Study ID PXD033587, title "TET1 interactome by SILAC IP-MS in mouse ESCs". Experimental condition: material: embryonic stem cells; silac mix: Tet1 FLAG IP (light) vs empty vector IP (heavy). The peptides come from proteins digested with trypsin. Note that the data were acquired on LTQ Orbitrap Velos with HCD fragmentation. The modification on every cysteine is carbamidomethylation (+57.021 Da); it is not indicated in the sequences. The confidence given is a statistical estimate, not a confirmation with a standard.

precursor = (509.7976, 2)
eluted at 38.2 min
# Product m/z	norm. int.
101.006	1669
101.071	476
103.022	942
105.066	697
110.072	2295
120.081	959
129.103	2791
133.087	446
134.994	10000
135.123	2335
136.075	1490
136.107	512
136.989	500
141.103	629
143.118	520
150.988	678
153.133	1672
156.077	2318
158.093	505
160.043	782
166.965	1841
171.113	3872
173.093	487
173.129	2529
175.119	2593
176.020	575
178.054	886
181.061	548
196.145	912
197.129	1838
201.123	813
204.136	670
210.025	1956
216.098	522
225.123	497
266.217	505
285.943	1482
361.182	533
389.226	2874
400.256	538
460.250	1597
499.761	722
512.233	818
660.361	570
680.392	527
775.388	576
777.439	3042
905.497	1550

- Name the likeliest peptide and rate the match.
  IGAPGVEEIK[+6.0201]
Confidence in the match: 0.99

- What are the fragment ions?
  135.123 is y(1)-H2O; 136.107 is y(1)-NH3; 143.118 is a(2); 153.133 is y(1); 171.113 is b(2); 266.217 is y(2); 389.226 is y(7)^2; 512.233 is int. PGVEE; 680.392 is y(6); 777.439 is y(7); 905.497 is y(9)

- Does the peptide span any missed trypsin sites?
  There are none.

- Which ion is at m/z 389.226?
  The signal at m/z 389.226 corresponds to y(7)^2, namely the last 7 residues (PGVEEIK), charge 2+.

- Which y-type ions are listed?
  y1, y2, y6, y7 and y9.

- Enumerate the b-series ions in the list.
  b2.